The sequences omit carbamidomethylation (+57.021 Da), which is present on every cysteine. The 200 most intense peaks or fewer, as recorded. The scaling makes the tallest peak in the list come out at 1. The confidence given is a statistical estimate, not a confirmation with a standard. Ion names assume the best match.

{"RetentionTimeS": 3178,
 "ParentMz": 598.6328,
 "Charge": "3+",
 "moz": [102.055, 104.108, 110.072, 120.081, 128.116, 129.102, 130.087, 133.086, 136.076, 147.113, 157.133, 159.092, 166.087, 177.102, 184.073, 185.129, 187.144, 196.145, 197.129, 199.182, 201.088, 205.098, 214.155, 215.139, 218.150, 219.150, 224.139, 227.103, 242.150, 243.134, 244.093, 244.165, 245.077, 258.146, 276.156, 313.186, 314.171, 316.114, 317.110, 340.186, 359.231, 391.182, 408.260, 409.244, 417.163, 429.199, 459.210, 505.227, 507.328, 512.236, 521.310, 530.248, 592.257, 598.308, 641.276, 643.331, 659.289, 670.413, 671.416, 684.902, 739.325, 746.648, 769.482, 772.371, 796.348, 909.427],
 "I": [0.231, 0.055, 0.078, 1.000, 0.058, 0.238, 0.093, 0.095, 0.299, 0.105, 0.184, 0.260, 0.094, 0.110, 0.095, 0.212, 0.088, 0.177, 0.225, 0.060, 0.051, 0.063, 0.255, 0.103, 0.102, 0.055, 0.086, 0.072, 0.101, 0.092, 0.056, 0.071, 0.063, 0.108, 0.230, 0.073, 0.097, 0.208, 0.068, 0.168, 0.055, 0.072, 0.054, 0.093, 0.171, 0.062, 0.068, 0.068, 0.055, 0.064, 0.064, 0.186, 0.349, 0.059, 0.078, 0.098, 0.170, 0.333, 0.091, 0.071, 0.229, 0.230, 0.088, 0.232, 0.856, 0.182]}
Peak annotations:
y1 +K: 147.113
y2 +E: 276.156
y3 +D: 391.182
y4 +N: 505.227
y5 +S: 592.257
y6 +F: 739.325
y7 +G: 796.348
y8 +L: 909.427
b2 +LT: 215.139
b4 +DE: 459.210
b5 +A: 530.248
b6 +I: 643.331
b7 +E: 772.371
y1-H2O: 129.102
y1-NH3: 130.087
y2-H2O: 258.146
b2-H2O: 197.129
b5-H2O: 512.236
a2: 187.144
internal-AI-CO: 157.133
internal-GF-CO: 177.102
internal-AI: 185.129
internal-EA: 201.088
internal-GF: 205.098
internal-IE: 243.134
internal-DE: 245.077
internal-EAI: 314.171
internal-DEA: 316.114
internal-SND: 317.110
internal-TDEA: 417.163
internal-DEAI: 429.199
imm. E: 102.055
imm. F: 120.081
Call: LTDEAIEILGFSNDEK (confidence 99%)
Theoretical neutral mass: 1792.8731 Da; Bonds covered: 13 of 15; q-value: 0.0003; Order not fixed by the main ion series: L1-T2, D3-E4

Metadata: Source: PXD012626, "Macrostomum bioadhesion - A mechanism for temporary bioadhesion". The biological source of the sample is Macrostomum lignano. The sample: strain: DV1; material: tail tissue; extract: deglycosylated. The sample was digested using trypsin. Spectra from Q Exactive, fragmentation method HCD.